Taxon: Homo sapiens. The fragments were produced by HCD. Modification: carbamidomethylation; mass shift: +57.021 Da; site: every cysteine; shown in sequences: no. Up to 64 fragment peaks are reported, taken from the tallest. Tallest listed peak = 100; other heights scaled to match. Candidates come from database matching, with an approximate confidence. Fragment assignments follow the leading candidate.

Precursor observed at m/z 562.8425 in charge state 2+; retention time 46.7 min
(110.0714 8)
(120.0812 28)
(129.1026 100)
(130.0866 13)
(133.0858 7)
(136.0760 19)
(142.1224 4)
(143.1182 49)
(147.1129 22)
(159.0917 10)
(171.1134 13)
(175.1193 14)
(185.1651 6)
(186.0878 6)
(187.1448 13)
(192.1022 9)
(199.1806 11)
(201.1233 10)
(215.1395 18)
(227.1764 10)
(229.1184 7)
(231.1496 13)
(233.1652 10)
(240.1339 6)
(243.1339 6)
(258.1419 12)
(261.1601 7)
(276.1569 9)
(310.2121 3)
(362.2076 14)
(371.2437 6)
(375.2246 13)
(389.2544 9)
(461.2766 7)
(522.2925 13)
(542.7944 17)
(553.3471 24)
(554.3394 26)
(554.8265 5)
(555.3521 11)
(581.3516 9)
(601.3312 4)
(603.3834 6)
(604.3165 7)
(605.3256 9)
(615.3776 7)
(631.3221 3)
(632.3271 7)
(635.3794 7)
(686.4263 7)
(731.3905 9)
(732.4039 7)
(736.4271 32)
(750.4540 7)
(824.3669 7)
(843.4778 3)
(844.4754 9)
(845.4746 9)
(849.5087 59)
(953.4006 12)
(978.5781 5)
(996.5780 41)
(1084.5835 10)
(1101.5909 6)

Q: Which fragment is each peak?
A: 147.1129 y(1) +K; 276.1569 y(2) +E; 375.2246 y(3) +V; 522.2925 y(4) +F; 635.3794 y(5) +L; 736.4271 y(6) +T; 996.5780 y(8) +FI; 389.2544 b(3) +KFI; 603.3834 b(5) +TL; 750.4540 b(6) +F; 978.5781 b(8) +VE; 129.1026 y(1)-H2O; 130.0866 y(1)-NH3; 258.1419 y(2)-H2O; 371.2437 b(3)-H2O; 362.2076 internal FIT; 461.2766 internal TLFV; 120.0812 immonium F

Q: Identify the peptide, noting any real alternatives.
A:
- KFITLFVEK: confident

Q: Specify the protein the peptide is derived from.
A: AMSH-like protease (STAMBPL1, Q96FJ0), residues 80 to 88.